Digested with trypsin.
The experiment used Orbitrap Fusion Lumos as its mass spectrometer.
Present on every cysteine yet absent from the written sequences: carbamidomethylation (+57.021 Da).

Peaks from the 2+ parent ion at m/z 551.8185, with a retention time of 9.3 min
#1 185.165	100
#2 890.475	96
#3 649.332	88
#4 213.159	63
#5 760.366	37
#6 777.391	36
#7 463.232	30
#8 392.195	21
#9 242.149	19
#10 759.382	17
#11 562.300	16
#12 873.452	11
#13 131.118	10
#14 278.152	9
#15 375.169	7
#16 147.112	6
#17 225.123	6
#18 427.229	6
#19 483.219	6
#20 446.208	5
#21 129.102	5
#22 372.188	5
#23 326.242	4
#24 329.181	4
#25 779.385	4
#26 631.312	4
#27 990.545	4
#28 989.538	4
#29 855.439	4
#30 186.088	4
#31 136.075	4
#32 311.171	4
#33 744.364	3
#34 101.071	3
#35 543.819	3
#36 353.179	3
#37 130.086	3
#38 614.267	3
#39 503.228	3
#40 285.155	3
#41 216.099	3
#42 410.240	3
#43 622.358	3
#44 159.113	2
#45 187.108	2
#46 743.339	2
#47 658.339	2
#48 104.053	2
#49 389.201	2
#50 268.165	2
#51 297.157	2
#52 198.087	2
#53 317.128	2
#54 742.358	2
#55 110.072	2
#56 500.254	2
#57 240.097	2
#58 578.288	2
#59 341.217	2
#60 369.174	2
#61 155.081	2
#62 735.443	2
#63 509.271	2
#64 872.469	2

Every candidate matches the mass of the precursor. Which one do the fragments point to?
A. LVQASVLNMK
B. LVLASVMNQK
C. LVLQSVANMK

LVLQSVANMK, choice C. Match counts for b and y ions: 7 for A, 7 for B and 12 for C.

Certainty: confident, 99%
Interpreted peaks:
101.071  Q immonium
104.053  M immonium
129.102  y1-18
130.086  y1-17
147.112  y1
159.113  SV-28 internal
185.165  a2
186.088  AN internal
187.108  SV internal
198.087  QS-18 internal
213.159  b2
216.099  QS internal
242.149  LQ internal
278.152  y2
285.155  VAN internal
311.171  LQS-18 internal
317.128  ANM internal
326.242  b3
329.181  LQS internal
341.217  VLQ internal
372.188  SVAN internal
375.169  y3-17
389.201  y7^2
392.195  y3
446.208  y4-17
463.232  y4
562.300  y5
649.332  y6
759.382  y7-18
760.366  y7-17
777.391  y7
872.469  y8-18
873.452  y8-17
890.475  y8
989.538  y9
990.545  y9 iso1